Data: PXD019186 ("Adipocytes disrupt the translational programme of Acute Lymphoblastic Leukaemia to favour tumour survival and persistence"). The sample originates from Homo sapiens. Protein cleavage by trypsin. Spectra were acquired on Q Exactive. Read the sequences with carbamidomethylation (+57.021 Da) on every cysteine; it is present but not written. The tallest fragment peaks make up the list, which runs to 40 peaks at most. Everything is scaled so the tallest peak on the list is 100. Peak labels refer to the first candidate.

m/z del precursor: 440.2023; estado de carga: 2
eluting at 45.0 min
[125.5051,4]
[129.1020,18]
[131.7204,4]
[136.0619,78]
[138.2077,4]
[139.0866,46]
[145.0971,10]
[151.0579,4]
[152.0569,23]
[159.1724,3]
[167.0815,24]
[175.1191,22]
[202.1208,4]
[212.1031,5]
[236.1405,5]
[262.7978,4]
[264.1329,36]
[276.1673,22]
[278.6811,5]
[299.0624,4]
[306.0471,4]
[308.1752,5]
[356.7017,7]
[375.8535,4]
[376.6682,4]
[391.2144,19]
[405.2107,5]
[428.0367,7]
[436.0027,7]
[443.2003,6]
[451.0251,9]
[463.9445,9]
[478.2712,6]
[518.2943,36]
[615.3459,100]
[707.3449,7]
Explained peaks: y1 +R = 175.1191, y2 +T = 276.1673, y3 +E = 405.2107, y4 +L = 518.2943, y5 +P = 615.3459, y5++ = 308.1752, y6++ +P = 356.7017, b2-H3PO4 = 167.0815, b3-H3PO4 = 264.1329, p-H3PO4++ = 391.2144
Putative peptide: S(ph)PPLETR (almost certain)
Chemical formula: C34H59N10O15P; Calculated mass: 878.3899 Da; Error: +0.2 ppm; Backbone bonds with an ion: 6 of 6; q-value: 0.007; Source protein: Transcription regulator protein BACH2 (BACH2, Q9BYV9); Location: 510-516; Taxon: Homo sapiens; Residues whose order the peaks leave open: none